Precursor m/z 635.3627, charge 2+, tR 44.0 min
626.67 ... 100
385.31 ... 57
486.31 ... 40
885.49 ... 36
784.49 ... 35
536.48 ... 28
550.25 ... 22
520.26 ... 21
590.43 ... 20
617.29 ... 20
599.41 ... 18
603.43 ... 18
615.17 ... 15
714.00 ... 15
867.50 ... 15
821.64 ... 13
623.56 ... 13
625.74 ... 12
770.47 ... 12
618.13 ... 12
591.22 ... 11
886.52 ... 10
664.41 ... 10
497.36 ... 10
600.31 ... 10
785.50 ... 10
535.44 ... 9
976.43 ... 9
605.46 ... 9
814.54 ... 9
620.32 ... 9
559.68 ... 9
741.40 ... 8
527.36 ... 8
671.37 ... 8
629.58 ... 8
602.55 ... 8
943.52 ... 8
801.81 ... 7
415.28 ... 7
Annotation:
385.31 → y3
486.31 → y4
599.41 → y5
814.54 → y7
943.52 → y8
536.48 → y9++
671.37 → b6
784.49 → b7
885.49 → b8
867.50 → b8-H2O
626.67 → prec-H2O++
600.31 → y5 isotope
785.50 → b7 isotope
886.52 → b8 isotope
Top candidate: VVQESQLTPLR
Estimated probability: 0.99
Mods: none | Theoretical neutral mass: 1268.7089 Da | Protein match: FRAS1-related extracellular matrix protein 2 (FREM2, Q5SZK8) | Position in protein: 712-722 | Measured neutral mass: 1268.711 Da

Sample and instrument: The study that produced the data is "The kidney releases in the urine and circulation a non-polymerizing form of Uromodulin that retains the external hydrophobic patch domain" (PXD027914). This one is from Homo sapiens. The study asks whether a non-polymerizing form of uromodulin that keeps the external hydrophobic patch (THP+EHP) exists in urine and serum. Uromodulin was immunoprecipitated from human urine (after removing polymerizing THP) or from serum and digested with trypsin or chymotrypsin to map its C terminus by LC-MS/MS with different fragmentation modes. Sample details: method: Orbitrap Fusion Lumos, trypsin digest, CID. Protease used: trypsin. Fragmentation used: CID. Fragments were measured at unit resolution, so match them within 0.5 m/z.